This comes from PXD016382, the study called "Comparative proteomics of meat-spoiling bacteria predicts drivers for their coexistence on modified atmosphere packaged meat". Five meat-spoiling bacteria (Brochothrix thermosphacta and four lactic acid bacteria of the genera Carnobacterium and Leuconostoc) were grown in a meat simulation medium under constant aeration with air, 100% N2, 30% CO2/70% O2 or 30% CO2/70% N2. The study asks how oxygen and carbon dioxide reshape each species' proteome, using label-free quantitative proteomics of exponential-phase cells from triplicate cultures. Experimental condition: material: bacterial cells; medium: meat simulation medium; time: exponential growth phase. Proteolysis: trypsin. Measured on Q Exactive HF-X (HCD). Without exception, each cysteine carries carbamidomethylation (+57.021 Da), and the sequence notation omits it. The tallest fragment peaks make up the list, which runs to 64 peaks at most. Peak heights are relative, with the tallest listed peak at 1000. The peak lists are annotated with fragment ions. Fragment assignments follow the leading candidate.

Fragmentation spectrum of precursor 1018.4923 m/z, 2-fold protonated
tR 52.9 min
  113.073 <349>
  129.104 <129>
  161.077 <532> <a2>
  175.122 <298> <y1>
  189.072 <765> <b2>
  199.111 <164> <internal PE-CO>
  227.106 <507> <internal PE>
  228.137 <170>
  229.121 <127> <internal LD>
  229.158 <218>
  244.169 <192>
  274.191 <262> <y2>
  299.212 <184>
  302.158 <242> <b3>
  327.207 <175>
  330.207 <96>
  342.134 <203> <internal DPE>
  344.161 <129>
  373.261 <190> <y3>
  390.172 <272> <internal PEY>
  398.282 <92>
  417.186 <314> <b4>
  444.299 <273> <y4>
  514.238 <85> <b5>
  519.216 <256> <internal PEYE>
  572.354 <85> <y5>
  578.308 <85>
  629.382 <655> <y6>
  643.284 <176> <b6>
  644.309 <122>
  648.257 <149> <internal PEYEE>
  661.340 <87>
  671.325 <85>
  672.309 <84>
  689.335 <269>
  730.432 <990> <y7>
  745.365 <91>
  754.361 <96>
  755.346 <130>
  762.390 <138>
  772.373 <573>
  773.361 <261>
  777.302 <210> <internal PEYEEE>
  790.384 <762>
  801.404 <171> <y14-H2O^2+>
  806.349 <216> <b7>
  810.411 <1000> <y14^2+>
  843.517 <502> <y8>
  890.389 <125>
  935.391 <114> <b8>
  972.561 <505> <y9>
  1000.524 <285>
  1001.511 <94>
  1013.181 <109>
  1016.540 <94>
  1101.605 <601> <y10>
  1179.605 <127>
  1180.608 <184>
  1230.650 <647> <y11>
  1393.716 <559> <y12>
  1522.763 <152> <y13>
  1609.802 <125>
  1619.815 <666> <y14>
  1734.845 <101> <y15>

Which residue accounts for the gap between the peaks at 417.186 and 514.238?
Measured gap 97.052 versus residue mass 97.053: a match to proline (P).

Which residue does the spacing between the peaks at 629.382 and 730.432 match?
The step is 101.050; threonine (T) has residue mass 101.048 and matches it.

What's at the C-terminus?
Arginine, written R.

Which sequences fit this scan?
GMLDPEYEEEITGQAVVR (good, 90%)
Looks chimeric with: GIGVVSENVYSINDTIEPK, charge 2, m/z 1017.54; its peaks: b3 228.14, y2 244.17, b4 327.21, y9 1016.54, y10 1179.61